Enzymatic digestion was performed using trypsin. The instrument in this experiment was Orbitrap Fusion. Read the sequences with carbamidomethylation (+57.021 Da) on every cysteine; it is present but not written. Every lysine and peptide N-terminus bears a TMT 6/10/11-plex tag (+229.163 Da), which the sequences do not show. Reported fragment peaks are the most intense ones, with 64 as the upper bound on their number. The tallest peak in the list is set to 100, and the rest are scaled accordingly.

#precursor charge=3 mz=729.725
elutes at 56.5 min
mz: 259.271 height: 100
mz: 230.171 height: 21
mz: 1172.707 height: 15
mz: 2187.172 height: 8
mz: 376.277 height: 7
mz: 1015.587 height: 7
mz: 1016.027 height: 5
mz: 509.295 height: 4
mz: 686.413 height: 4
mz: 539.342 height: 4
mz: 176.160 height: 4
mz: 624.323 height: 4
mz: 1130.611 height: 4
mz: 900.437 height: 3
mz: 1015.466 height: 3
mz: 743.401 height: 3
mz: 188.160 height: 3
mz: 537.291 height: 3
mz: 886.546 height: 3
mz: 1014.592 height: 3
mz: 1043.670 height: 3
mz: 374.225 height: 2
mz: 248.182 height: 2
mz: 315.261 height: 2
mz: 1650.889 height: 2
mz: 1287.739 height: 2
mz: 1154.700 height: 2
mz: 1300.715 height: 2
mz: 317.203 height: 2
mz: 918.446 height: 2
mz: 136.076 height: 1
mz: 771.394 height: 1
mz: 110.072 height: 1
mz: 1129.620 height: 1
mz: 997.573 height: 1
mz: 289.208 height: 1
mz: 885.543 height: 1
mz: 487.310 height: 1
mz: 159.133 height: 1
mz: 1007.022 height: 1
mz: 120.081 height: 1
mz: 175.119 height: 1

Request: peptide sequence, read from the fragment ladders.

The neutral mass calculated from the precursor m/z 729.725 and charge 3+ is 2186.153 Da.

y series, read from the C-terminus, starting from water plus a proton (19.018):
y1 376.277: +357.259 = K(+229.16)
y2 539.342: +163.065 = Y
y3 686.413: +147.071 = F
y4 1043.670: +357.257 = K(+229.16)
y5 1172.707: +129.037 = E
y6 1287.739: +115.032 = maybe D
y(n) 1650.889: +363.150 = an unresolved gap
How far from the last y ion to MH+? 536.27 = a mass that would fit C(+57.02) + F, after taking off the terminal +229.16

The b ladder begins at 1.007 (a proton) and is read from the N-terminus:
b1 317.203: +316.196 = S with the terminal +229.16
b2 374.225: +57.022 = G
b3 537.291: +163.066 = Y
b4 624.323: +87.032 = S
b5 771.394: +147.071 = F
b6 900.437: +129.043 = E
b7 1015.466: +115.029 = maybe D

From these steps alone: SGYSFE[115.029 Da]EKFYK.

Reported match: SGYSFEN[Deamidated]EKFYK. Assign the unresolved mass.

N[Deamidated] accounts for the 115.029 gap (calc. 115.027).
Its calculated mass is 2186.150 Da, and the precursor gives 2186.153.

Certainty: very high, 99%
Fragment annotation: 376.277 y1, 539.342 y2, 686.413 y3, 1043.670 y4, 1172.707 y5, 1287.739 y6, 1650.889 y9, 317.203 b1, 374.225 b2, 537.291 b3, 624.323 b4, 771.394 b5, 900.437 b6, 1015.466 b7, 1154.700 y5-H2O, 289.208 a1, 509.295 a3, 743.401 a5, 2187.172 prec, 120.081 immonium F, 136.076 immonium Y, 230.171 whole tag